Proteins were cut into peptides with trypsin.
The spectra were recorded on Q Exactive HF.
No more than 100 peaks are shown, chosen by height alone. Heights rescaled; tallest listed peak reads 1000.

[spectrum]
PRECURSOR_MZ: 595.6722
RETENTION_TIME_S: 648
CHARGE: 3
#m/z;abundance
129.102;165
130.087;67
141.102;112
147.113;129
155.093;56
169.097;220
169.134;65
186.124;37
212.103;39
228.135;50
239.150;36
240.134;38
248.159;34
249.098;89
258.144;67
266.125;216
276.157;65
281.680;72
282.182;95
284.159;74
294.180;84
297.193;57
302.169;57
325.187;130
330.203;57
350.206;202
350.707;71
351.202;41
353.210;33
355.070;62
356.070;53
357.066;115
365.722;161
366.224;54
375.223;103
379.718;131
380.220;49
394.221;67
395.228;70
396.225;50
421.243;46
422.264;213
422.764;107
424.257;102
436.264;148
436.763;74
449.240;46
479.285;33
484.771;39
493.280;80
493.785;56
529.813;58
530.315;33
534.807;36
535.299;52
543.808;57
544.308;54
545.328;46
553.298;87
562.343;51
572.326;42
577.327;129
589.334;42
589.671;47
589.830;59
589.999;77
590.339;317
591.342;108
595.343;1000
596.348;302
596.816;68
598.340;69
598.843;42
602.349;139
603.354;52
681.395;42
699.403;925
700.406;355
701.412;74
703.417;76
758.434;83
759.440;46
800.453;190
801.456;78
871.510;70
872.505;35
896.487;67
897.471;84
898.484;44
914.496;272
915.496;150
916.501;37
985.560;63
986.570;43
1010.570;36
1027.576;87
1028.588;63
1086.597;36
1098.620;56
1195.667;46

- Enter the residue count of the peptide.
  It contains 17 residues.

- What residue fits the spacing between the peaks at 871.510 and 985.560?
  Spacing 114.050 -> asparagine (N), residue mass 114.043.

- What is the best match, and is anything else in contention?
  HQKPVPALNTPGGIVEK [high]

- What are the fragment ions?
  {"147.113": "y1", "276.157": "y2", "375.223": "y3", "545.328": "y5", "602.349": "y6", "699.403": "y7", "350.206": "y7^2", "800.453": "y8", "914.496": "y9", "1027.576": "y10", "1098.620": "y11", "1195.667": "y12", "598.340": "y12^2", "266.125": "b2", "394.221": "b3", "590.339": "b5", "758.434": "b7", "379.718": "b7^2", "871.510": "b8", "436.264": "b8^2", "985.560": "b9", "493.280": "b9^2", "1086.597": "b10", "543.808": "b10^2", "129.102": "y1-H2O", "130.087": "y1-NH3", "258.144": "y2-H2O", "681.395": "y7-H2O", "896.487": "y9-H2O", "897.471": "y9-NH3", "449.240": "y9-NH3^2", "1010.570": "y10-NH3", "589.334": "y12-H2O^2", "589.830": "y12-NH3^2", "249.098": "b2-NH3", "572.326": "b5-H2O", "484.771": "b9-NH3^2", "534.807": "b10-H2O^2", "535.299": "b10-NH3^2", "562.343": "a5", "589.999": "parent-NH3^3", "141.102": "PA-CO internal", "169.097": "PA internal", "212.103": "PGG internal", "228.135": "LN internal", "282.182": "PAL internal", "294.180": "PVP internal", "325.187": "PGGI internal", "396.225": "PALN internal", "424.257": "PGGIV internal", "553.298": "PGGIVE internal", "350.707": "y7^2 iso1", "380.220": "b7^2 iso1", "436.763": "b8^2 iso1", "493.785": "b9^2 iso1", "544.308": "b10^2 iso1", "591.342": "b5 iso1", "598.843": "y12^2 iso1", "603.354": "y6 iso1", "700.406": "y7 iso1", "701.412": "y7 iso2", "759.440": "b7 iso1", "801.456": "y8 iso1", "915.496": "y9 iso1", "916.501": "y9 iso2", "986.570": "b9 iso1", "1028.588": "y10 iso1"}

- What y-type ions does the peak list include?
  y1, y2, y3, y5, y6, y7, y8, y9, y10, y11 and y12.

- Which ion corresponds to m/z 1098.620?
  That's y11 at m/z 1098.620, in other words the last 11 residues (ALNTPGGIVEK), charge 1+.

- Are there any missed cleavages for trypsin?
  Zero.

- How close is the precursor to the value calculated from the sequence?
  Calculated m/z: 595.6721; error: +0.2 ppm.